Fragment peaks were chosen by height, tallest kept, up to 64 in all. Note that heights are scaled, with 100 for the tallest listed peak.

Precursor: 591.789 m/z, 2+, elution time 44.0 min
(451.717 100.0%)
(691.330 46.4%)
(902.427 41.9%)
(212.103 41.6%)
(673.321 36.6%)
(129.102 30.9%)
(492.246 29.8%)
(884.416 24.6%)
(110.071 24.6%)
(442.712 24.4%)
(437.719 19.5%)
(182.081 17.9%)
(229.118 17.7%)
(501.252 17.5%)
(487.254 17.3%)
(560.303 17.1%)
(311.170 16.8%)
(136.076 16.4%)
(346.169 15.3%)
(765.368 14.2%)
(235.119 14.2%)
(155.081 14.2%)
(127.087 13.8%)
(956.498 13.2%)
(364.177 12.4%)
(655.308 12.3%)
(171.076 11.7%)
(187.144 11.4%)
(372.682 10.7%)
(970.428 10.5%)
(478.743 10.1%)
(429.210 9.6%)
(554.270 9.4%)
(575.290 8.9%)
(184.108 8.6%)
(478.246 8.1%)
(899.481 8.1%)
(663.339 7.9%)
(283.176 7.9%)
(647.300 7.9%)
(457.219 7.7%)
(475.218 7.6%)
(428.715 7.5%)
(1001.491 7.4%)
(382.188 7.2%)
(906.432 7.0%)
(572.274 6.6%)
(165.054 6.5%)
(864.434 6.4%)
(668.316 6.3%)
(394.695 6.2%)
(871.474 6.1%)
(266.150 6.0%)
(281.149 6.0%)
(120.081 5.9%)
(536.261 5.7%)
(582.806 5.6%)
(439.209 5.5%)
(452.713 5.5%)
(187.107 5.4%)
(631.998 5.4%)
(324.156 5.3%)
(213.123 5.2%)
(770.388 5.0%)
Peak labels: 110.071 imm(H), 120.081 imm(F), 136.076 imm(Y), 182.081 y1, 184.108 internal-PN-CO, 212.103 internal-PN, 235.119 b2, 281.149 y2, 311.170 internal-PNV, 346.169 b6²⁺, 364.177 b3-H2O, 382.188 b3, 394.695 b7²⁺, 442.712 b8-H2O²⁺, 451.717 b8²⁺, 457.219 internal-FHAT, 475.218 y4-NH3, 492.246 y4, 501.252 b9²⁺, 554.270 internal-PFHAT, 572.274 b5-H2O, 647.300 y6-NH3, 663.339 a6, 673.321 b6-H2O, 691.330 b6, 884.416 b8-H2O, 902.427 b8, 1001.491 b9
Candidates, best first:
#1 HPFHATPNVY [0.99]
Formula: C56H75N15O14 | Calculated mass: 1181.5618 Da | Matched intensity: 61% | Bonds covered: 6 of 9 | Protein's organism: Homo sapiens | Neutral mass: 1181.563 Da | Order not shown by the fragments: H1-P2, H4-T6

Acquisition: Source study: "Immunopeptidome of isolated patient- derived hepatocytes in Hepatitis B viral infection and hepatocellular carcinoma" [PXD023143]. Organism: Homo sapiens. Sample details: extract: HLA-I bound peptides (immunoprecipitation). Note that the peptides were measured with no protease digestion. Instrument used: Orbitrap Fusion Lumos. Fragmentation used: HCD.